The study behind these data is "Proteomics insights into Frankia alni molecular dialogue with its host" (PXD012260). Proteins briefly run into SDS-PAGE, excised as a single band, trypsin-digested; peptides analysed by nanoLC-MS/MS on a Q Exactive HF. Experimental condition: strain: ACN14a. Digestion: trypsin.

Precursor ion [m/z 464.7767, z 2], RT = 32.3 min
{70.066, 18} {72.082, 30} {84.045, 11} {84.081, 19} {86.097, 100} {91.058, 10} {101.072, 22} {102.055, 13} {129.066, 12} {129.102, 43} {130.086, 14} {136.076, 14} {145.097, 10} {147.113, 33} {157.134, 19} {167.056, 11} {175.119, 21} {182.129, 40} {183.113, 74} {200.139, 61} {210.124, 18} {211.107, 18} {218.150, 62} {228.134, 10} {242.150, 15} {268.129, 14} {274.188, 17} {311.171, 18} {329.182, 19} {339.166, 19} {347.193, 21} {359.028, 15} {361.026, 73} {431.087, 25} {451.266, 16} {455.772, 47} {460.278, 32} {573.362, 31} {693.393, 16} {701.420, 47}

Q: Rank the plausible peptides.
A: QVGALLEAK, probability 99%

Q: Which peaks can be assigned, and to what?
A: [(86.097, "imm(L/I)"), (218.150, "y2"), (200.139, "a2"), (455.772, "prec-H2O++"), (701.420, "y7"), (129.102, "y1-H2O"), (147.113, "y1"), (460.278, "y4"), (573.362, "y5"), (72.082, "imm(V)"), (101.072, "a1"), (347.193, "y3"), (339.166, "b4-NH3"), (329.182, "y3-H2O"), (84.081, "imm(K-NH3)"), (211.107, "b2-NH3"), (210.124, "b2-H2O"), (451.266, "b5-H2O"), (693.393, "b7-H2O"), (242.150, "GAL internal"), (130.086, "y1-NH3"), (268.129, "b3-NH3"), (102.055, "imm(E)"), (129.066, "GA internal"), (84.045, "imm(E-H2O)"), (228.134, "b2")]

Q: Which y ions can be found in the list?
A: y1, y2, y3, y4, y5 and y7.